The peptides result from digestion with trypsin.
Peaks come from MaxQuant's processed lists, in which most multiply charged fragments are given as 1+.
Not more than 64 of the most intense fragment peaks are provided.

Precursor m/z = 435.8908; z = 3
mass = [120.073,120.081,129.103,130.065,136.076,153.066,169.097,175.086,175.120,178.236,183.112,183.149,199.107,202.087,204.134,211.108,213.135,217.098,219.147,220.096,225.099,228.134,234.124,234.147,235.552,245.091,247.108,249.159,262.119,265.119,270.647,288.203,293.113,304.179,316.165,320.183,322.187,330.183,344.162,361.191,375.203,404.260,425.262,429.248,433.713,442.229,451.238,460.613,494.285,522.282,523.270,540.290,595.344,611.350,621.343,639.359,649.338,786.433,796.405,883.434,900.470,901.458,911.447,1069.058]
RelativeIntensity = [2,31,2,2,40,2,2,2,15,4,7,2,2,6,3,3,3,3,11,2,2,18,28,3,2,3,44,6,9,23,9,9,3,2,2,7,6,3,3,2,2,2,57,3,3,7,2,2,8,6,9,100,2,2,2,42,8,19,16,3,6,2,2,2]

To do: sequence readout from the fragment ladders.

Precursor m/z = 435.8908, charge = 3+, neutral mass = 1304.651 Da.

y ladder, starting at 19.018 for water plus a proton, read from the C-terminus:
y1 175.120: +156.102 = R
y2 288.203: +113.083 = L/I
y3 425.262: +137.059 = H
y4 540.290: +115.028 = a gap consistent with D
y5 639.359: +99.069 = V
y6 786.433: +147.074 = F
y7 900.470: +114.037 = N
Going from the last y ion to the whole peptide (MH+): 405.19 = a gap, not read here

Sequence with mass gaps: <405.19>NFV<115.028>HLR. Read L as L or I.

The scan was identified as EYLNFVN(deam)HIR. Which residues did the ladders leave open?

405.19 Da is EYL, whose residues add up to 405.190.
115.028 Da is N(deam), whose residues add up to 115.027.
The peptide's calculated mass is 1304.651 Da.

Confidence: 99%
What each peak is: 120.081 is F immonium, 136.076 is Y immonium, 175.120 is y1, 213.135 is y3^2, 228.134 is int. LN, 234.124 is int. NF-CO, 262.119 is int. NF, 265.119 is a2, 270.647 is y4^2, 288.203 is y2, 293.113 is b2, 320.183 is y5^2, 375.203 is int. LNF, 425.262 is y3, 442.229 is y7-NH3^2, 522.282 is y4-H2O, 523.270 is y4-NH3, 540.290 is y4, 639.359 is y5, 786.433 is y6, 883.434 is y7-NH3, 900.470 is y7